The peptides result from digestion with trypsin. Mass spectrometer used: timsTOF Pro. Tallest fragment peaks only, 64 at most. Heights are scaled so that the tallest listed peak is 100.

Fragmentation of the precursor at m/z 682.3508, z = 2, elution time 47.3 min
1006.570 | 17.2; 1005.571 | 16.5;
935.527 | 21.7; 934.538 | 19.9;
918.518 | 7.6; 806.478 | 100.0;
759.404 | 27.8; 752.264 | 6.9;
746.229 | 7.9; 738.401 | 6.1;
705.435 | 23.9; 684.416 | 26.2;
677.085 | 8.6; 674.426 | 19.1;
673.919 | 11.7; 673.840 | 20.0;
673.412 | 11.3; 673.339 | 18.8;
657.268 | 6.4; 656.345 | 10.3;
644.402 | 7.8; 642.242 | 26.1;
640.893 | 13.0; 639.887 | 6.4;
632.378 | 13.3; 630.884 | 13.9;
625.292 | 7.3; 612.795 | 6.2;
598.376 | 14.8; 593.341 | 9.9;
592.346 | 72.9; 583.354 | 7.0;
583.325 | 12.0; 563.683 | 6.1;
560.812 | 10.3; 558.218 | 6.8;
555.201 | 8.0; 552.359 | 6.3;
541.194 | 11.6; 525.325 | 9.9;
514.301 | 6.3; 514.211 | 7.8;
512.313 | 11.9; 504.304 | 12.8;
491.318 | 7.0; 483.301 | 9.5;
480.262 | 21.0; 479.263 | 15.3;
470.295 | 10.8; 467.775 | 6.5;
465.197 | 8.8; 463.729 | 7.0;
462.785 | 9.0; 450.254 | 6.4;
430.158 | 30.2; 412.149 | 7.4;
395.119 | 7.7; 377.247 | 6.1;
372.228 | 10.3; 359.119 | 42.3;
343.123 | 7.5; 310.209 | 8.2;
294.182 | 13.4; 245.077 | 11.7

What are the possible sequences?
1. DENAQTIINAFK: near certain

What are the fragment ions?
245.077 [b2], 294.182 [y2], 359.119 [b3], 412.149 [b4-H2O], 430.158 [b4], 467.775 [y8^2], 479.263 [y4], 541.194 [b5-NH3], 558.218 [b5], 592.346 [y5], 642.242 [b6-NH3], 673.339 [precursor-H2O^2], 673.840 [precursor-NH3^2], 705.435 [y6], 806.478 [y7], 934.538 [y8], 1005.571 [y9], 1006.570 [y9 13C]

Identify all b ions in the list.
b2, b3, b4 and b5.

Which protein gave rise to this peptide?
DUF4136 domain-containing protein (GKD17_04660, A0A858XJM5), residues 68 to 79 (other genes whose proteins hold it: 2).

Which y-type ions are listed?
y2, y4, y5, y6, y7, y8 and y9.

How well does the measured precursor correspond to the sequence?
The mass error is +6.7 ppm, as the calculated m/z is 682.3462.